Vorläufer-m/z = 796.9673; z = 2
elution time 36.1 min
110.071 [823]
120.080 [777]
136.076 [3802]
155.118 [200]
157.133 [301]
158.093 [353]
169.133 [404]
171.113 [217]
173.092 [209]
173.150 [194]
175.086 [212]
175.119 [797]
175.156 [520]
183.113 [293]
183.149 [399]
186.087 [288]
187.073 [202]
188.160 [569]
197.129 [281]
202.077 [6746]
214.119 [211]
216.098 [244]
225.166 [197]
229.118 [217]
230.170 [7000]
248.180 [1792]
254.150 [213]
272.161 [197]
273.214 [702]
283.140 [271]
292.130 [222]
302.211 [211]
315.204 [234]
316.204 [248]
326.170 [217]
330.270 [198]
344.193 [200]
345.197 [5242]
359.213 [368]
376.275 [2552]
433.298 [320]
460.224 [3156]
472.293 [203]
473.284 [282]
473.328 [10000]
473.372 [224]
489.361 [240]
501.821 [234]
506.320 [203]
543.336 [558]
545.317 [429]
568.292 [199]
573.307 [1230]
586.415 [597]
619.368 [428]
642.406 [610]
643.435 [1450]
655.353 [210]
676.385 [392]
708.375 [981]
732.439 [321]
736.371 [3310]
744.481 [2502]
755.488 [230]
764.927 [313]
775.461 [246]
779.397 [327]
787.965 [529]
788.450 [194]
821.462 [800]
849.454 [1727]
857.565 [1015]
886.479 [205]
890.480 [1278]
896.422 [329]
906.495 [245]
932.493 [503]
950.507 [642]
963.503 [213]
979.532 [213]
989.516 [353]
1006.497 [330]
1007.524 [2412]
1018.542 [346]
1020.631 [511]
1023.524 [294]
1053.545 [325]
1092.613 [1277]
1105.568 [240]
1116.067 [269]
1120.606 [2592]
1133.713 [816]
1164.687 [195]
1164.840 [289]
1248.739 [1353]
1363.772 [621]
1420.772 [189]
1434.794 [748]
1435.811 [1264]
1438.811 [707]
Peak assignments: y1 376.28, y2 473.33, y3 586.42, y4 643.44, y5 744.48, y6 857.57, y7 1020.63, y8 1133.71, y9 1248.74, b1 345.20, b2 460.22, b3 573.31, b4 736.37, b5 849.45, b6 950.51, b7 1007.52, b8 1120.61, b6-H2O 932.49, b7-H2O 989.52, a3 545.32, a4 708.38, a5 821.46, a7 979.53, a8 1092.61, precursor-H2O²⁺ 787.97, precursor-NH3²⁺ 788.45, int GL 171.11, int DL 229.12, int LTG-H2O 254.15, int LTG 272.16, immonium Y 136.08, tag ion 230.17
Candidates, best first:
  [+229.1629]-N[+0.9840]DLYLTGLPK[+229.1629] (very strong)
Modifications: a TMT 6/10/11-plex tag on the N-terminus, deamidation on N1 and a TMT 6/10/11-plex tag on K10; Elemental formula: C68[13C]8H123N13[15N]2O21; Calculated mass: 1591.9227 Da; Error: -1.7 ppm; Intensity explained: 64%; Backbone bonds with an ion: 9 of 9; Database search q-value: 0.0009; Protein: Uncharacterized protein (QX233_14520, A0AAJ1R7G7); Location: 112-121; Precursor neutral mass: 1591.920 Da; Residues whose order the peaks leave open: none

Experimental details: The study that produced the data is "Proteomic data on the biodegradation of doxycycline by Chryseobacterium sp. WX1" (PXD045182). Biological source: Chryseobacterium sp. P567. Experimental condition: strain: WX1; material: cells; time: 24 h; medium: doxycycline degradation medium. Proteins were cut into peptides with trypsin. Which instrument and fragmentation? Orbitrap Exploris 480 and HCD.